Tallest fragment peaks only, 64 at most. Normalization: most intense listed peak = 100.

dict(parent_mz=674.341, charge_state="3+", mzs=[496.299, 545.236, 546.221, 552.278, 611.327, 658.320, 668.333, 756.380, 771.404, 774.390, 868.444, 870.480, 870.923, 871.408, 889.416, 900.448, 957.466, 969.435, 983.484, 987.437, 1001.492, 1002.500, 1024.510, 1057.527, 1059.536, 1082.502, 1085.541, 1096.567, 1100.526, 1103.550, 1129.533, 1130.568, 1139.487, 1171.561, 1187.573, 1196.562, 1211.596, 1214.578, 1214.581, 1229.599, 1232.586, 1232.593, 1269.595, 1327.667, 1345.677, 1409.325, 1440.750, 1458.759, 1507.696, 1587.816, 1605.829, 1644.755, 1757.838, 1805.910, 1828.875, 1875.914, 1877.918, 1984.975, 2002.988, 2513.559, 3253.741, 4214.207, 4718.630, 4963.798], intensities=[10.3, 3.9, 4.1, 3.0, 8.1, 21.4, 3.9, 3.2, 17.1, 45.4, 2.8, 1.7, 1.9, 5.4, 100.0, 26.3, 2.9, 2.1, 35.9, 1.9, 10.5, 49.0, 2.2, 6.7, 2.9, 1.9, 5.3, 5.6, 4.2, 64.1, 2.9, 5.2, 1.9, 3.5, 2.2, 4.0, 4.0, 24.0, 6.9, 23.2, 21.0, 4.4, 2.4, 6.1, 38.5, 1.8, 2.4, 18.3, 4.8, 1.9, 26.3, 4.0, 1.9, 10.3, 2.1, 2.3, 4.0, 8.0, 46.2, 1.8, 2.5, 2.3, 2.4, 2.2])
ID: QSAEFILETIDYDHIAR (0.99)
PTMs: none | Elemental formula: C90H137N23O30 | Calculated monoisotopic mass: 2019.9902 Da | Share of listed intensity explained: 71% | Bonds covered: 11 of 16 | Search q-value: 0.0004 | Protein: L-threonine dehydratase catabolic TdcB (tdcB, Q182J9) | Position in protein: 374-390 | Species: Clostridioides difficile | Precursor neutral mass: 2020.001 Da
Annotation: 889.416 y7, 1103.550 y9, 1002.500 y8, 774.390 y6, 1345.677 y11, 900.448 b8-18, 1605.829 y13, 1229.599 b11-18, 658.320 b6-18, 1458.759 y12, 771.404 b7-18, 1001.492 b9-18, 1805.910 y15, 496.299 y4, 611.327 y5, 1214.581 y10-18, 1327.667 y11-18, 871.408 y7-18, 1085.541 y9-18, 1507.696 b13-18, 1232.593 y10, 546.221 b5-17, 1644.755 b14-18, 545.236 b5-18, 668.333 precursor-18^3, 756.380 y6-18, 552.278 y9^2, 1440.750 y12-18, 1875.914 y16-17, 1828.875 b16-18, 1587.816 y13-18, 1757.838 b15-18

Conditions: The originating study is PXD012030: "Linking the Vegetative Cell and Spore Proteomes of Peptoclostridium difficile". The sample originates from Clostridioides difficile 630. Conditions of this sample: strain: 630; method: 15N metabolic labelling; ZIC-HILIC fractionation; nanoLC FT-ICR MS/MS. Proteolysis was carried out with trypsin.